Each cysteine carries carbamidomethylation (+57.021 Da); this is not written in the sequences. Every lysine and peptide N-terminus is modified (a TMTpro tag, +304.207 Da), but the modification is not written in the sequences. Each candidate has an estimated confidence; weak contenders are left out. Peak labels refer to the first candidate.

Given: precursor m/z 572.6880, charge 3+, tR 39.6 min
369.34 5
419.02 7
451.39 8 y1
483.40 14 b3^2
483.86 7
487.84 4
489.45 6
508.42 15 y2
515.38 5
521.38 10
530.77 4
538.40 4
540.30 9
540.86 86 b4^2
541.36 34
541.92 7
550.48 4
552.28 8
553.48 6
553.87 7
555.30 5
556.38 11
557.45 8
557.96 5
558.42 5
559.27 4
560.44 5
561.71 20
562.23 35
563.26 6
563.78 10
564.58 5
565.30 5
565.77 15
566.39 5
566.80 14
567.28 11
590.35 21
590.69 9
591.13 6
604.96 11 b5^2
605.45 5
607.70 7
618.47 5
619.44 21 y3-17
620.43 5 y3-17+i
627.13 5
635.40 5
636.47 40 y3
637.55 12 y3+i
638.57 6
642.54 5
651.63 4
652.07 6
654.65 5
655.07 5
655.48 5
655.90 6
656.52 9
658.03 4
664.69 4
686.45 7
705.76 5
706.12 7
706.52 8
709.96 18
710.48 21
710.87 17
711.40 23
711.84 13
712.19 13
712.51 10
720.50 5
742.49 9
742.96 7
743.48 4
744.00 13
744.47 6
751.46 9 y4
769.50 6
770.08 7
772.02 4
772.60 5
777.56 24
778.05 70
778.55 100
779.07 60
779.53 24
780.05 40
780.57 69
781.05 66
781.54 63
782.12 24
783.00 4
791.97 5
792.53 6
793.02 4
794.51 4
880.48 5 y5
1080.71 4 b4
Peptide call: KVEDQGK - 0.90
Modified residues: only the fixed ones
Chemical formula: C57[13C]21H133N13[15N]6O22
Precursor mass error: +1.3 ppm
Share of listed intensity explained: 16%
Cleavages seen: 5 of 6
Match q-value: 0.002
Residues whose order the peaks leave open: K1-V2

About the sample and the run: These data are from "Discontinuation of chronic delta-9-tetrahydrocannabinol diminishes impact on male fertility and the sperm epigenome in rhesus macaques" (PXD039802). The analysed material came from Macaca mulatta. Sample conditions: run type: fraction series; material: seminal fluid; mixed conditions: pre-THC, moderate THC, heavy THC and post-discontinuation samples plus pooled reference. Peptides were generated by digestion with trypsin. Acquisition instrument: Orbitrap Fusion. Fragment tolerance: 0.5 m/z.